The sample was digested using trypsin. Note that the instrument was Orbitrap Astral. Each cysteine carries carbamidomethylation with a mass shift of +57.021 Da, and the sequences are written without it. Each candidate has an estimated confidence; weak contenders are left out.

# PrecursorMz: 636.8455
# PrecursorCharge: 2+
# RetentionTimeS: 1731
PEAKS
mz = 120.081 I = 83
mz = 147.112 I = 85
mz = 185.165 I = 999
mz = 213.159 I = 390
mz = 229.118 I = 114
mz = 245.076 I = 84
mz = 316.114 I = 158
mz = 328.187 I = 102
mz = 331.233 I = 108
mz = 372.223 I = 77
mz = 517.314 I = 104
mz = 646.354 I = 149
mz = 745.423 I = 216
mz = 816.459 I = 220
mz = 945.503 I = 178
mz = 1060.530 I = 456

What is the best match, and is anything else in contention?
1) VLDEAVEWALK (prob. 99%)

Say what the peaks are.
a2 185.165; y9 1060.530; b2 213.159; y7 816.459; y6 745.423; y8 945.503; int DEA 316.114; y5 646.354; int LD 229.118; y3 331.233; y4 517.314; b3 328.187; y1 147.112; int DE 245.076

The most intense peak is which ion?
Assignment for m/z 185.165: a2, i.e. the first 2 residues (VL), charge 1+, minus CO.

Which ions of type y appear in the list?
y1, y3, y4, y5, y6, y7, y8 and y9.

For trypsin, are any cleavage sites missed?
No.

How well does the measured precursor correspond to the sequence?
The mass error is +0.2 ppm, as the calculated m/z is 636.8454.